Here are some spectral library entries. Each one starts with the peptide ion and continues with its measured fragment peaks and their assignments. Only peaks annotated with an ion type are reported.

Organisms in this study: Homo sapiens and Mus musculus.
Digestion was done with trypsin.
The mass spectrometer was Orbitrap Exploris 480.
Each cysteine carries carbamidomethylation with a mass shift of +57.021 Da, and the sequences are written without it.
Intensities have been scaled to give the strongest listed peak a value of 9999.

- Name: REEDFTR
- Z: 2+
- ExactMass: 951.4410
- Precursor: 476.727
        mass    Intensity   assignment
     120.081         5981   F immonium
     157.108         1352       y1-H2O
     158.092         3296       y1-NH3
     175.119         9999           y1
     259.139         1084       y2-NH3
     387.198          593           a3
     398.167          735       b3-NH3
     415.195         1118           b3
     423.235         4670           y3
     468.214         4982 parent-NH3(2+)
     513.194         2463       b4-NH3
     530.221         8612           b4
     538.264          674           y4
     660.261          600       b5-NH3
     667.305         1099           y5
     677.289         2169           b5
     750.338          561           a6
     760.323          761       b6-H2O
     778.335         1543           b6
     796.347         2458           y6
//
Chance of being right: 99%

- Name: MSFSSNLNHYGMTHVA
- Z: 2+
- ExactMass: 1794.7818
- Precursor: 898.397
        mass    Intensity   assignment
     120.080         9999   F immonium
     189.123         1131           y2
     191.084         2678           a2
     201.069         1268       b2-H2O
     207.112         1556 internal-SF-CO
     209.139         1692 internal-HV-CO
     211.119         1417 internal-TH-CO
     219.079         4133           b2
     235.107         1809  internal-SF
     237.134         2597  internal-HV
     239.113         1817  internal-TH
     304.128          810 internal-SFS-H2O
     322.139          913 internal-SFS
     326.182         3679           y3
     338.182          904 internal-THV
     348.137         3679       b3-H2O
     366.148          959           b3
     427.175          911 internal-GMTH
     427.229         1234           y4
     435.169          839       b4-H2O
     615.291         1584           y6
     778.355         1893           y7
     804.338         1205      b14(2+)
     915.411         2323           y8
     990.442         1052           a9
    1018.441         1755           b9
    1029.454         2129           y9
    1142.541         1040          y10
    1181.502         1411          b10
    1238.527         1154          b11
    1256.582         1142          y11
    1343.616         1371          y12
    1369.563         1274          b12
    1430.650         1438          y13
    1452.604         2802      b13-H2O
    1470.614         1816          b13
//
Chance of being right: 99%